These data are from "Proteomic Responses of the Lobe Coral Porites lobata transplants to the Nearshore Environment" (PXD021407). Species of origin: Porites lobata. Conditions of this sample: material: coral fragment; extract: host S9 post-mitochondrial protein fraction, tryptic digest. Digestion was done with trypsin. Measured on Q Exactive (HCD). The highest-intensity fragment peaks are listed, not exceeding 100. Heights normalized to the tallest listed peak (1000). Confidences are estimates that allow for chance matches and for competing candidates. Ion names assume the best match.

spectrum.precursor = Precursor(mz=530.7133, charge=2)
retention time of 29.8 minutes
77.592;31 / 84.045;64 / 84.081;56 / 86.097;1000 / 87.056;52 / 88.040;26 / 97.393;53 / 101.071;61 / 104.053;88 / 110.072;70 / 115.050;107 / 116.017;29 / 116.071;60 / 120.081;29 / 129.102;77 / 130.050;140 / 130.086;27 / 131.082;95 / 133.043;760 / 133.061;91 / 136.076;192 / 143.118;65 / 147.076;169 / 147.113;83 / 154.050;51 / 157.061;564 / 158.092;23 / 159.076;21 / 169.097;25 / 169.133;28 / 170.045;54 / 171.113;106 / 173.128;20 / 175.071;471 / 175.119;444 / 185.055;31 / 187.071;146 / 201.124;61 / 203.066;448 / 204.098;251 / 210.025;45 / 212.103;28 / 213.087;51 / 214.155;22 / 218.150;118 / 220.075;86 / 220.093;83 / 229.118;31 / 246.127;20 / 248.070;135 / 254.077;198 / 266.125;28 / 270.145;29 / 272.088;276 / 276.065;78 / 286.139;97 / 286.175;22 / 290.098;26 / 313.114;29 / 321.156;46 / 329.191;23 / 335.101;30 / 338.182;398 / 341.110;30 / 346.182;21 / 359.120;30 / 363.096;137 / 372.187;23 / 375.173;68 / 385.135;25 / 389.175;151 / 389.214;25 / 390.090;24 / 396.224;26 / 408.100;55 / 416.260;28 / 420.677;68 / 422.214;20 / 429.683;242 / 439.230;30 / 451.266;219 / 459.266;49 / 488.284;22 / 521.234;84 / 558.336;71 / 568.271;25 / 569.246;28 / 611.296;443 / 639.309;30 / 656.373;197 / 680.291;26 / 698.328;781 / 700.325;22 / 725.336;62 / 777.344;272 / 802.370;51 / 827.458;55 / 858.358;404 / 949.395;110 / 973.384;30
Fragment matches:
m/z 175.119: y1
m/z 338.182: y2
m/z 451.266: y3
m/z 611.296: y4
m/z 698.328: y5
m/z 858.358: y6
m/z 429.683: y6^2
m/z 973.384: y7
m/z 203.066: b2
m/z 363.096: b3
m/z 158.092: y1-NH3
m/z 321.156: y2-NH3
m/z 420.677: y6-H2O^2
m/z 185.055: b2-H2O
m/z 175.071: a2
m/z 335.101: a3
m/z 220.075: internal C(+57.02)S-CO
m/z 248.070: internal C(+57.02)S
m/z 276.065: internal DC(+57.02)
m/z 390.090: internal C(+57.02)SC(+57.02)-H2O
m/z 408.100: internal C(+57.02)SC(+57.02)
m/z 86.097: Imm-L/I
m/z 88.040: Imm-D
m/z 133.043: Imm-C(cam)
m/z 136.076: Imm-Y
First choice: SDC(+57.02)SC(+57.02)LYR (prob. 99%)
Modified residues: carbamidomethylation on C3 and carbamidomethylation on C5 | Formula: C41H65N13O16S2 | Error: +0.6 ppm | Backbone bonds with an ion: 7 of 7 | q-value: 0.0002 | Protein: Uncharacterized protein (PLOB_00033633, A0ABN8P0M1) | Residues: 726-733 | Species: Porites lobata | Residues the ladder does not order: none